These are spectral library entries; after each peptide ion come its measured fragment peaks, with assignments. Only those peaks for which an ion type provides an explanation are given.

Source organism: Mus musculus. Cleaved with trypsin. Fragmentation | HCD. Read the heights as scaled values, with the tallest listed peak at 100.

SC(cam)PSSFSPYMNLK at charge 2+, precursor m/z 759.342
120.081 = 15 imm(F)
147.112 = 16 y1
220.075 = 35 a2
248.071 = 52 b2
374.243 = 23 y3
505.286 = 26 y4
506.225 = 23 int(PSSFS)
635.816 = 21 y11^2
765.397 = 100 y6
852.433 = 64 y7
999.512 = 33 y8
1086.541 = 44 y9
1173.577 = 48 y10
1270.627 = 87 y11
ID confidence: 99%

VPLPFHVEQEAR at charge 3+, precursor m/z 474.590
120.081 = 9 imm(F)
158.092 = 4 y1-17
169.134 = 9 a2
175.119 = 16 y1
183.150 = 71 int(PL-28)
197.128 = 11 b2
209.139 = 10 int(HV-28)
211.144 = 19 int(PL)
217.134 = 21 int(PF-28)
237.134 = 9 int(HV)
245.129 = 5 int(PF)
246.157 = 32 y2
285.134 = 12 int(FH)
382.187 = 23 int(PFH)
434.718 = 81 y7^2
481.256 = 9 int(PFHV)
495.276 = 7 int(LPFH)
503.258 = 21 y4
508.252 = 24 y8^2
513.246 = 10 int(FHVE)
547.774 = 5 y9-18^2
556.778 = 55 y9^2
613.320 = 8 y10^2
632.300 = 70 y5
731.370 = 100 y6
868.426 = 65 y7
1015.501 = 29 y8
1112.561 = 30 y9
ID confidence: 99%

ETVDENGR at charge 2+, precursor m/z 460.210
158.094 = 4 y1-17
175.119 = 9 y1
203.103 = 7 a2
213.089 = 9 b2-18
232.141 = 11 y2
245.077 = 5 int(DE)
346.184 = 13 y3
457.218 = 15 y4-18
475.227 = 36 y4
572.246 = 9 y5-18
573.226 = 9 y5-17
590.254 = 100 y5
689.323 = 31 y6
790.374 = 7 y7
ID confidence: 99%